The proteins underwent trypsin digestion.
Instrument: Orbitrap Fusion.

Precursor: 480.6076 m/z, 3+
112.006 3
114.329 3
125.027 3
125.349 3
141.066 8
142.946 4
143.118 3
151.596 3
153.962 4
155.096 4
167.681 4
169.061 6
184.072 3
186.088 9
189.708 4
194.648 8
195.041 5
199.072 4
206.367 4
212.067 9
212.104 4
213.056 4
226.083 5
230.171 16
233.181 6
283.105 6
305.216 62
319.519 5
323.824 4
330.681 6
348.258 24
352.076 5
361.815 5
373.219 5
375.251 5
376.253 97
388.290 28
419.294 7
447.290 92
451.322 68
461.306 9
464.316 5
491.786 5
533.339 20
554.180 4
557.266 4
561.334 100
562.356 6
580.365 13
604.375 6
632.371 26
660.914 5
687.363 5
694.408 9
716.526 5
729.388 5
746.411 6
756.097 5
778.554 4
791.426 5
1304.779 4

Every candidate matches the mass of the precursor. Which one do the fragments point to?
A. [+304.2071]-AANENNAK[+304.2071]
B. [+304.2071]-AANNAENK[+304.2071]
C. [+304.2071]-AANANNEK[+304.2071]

C, which is [+304.2071]-AANANNEK[+304.2071].

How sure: 99%
Ion assignments: AN internal = 186.088, cleaved tag = 305.216, a1 = 348.258, b1 = 376.253, a2 = 419.294, b2 = 447.290, y1 = 451.322, a3 = 533.339, b3 = 561.334, y2-H2O = 562.356, y2 = 580.365, a4 = 604.375, b4 = 632.371, y3 = 694.408, b5-NH3 = 729.388, b5 = 746.411, y4-NH3 = 791.426